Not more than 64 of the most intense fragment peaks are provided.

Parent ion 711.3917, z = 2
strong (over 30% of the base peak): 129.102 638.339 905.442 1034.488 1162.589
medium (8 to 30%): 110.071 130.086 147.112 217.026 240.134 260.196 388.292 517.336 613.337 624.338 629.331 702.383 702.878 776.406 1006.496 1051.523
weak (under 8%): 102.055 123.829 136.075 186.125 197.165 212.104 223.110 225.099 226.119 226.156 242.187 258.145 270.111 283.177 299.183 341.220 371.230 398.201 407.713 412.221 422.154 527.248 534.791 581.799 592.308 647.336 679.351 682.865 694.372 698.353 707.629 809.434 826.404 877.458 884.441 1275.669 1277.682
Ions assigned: 147.112 [y1 +K]; 260.196 [y2 +L]; 388.292 [y3 +K]; 517.336 [y4 +E]; 809.434 [y6 +YE]; 299.183 [b3 +AAR]; 613.337 [b6 +QSV]; 776.406 [b7 +Y]; 905.442 [b8 +E]; 1034.488 [b9 +E]; 1162.589 [b10 +K]; 581.799 [b10 2+]; 1275.669 [b11 +L]; 638.339 [b11 2+]; 129.102 [y1-H2O]; 130.086 [y1-NH3]; 242.187 [y2-H2O]; 629.331 [b11-H2O 2+]; 877.458 [a8]; 1006.496 [a9]; 702.383 [p-H2O 2+]; 702.878 [p-NH3 2+]; 240.134 [internal EK-H2O]; 258.145 [internal EK]; 371.230 [internal EKL]; 422.154 [internal YEE]; 102.055 [E immonium]; 136.075 [Y immonium]
Peptide: AARQSVYEEKLK - 99%
Calculated monoisotopic mass: 1420.7674 Da; Cleavages seen: 7 of 11; From protein: Eukaryotic translation initiation factor 3 subunit A (Eif3a, P23116); Species: Mus musculus

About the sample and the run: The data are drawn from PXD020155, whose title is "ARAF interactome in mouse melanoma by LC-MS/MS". Sample origin: Mus musculus. Recorded for this sample: strain: NRAS-mutated mouse melanoma cells; material: cultured melanoma cells; medium: HAM F-12 with 10% fetal bovine serum; extract: anti-ARAF immunoprecipitation, on-bead tryptic digest. Protein digestion was performed with trypsin. Measured on Q Exactive HF-X (HCD).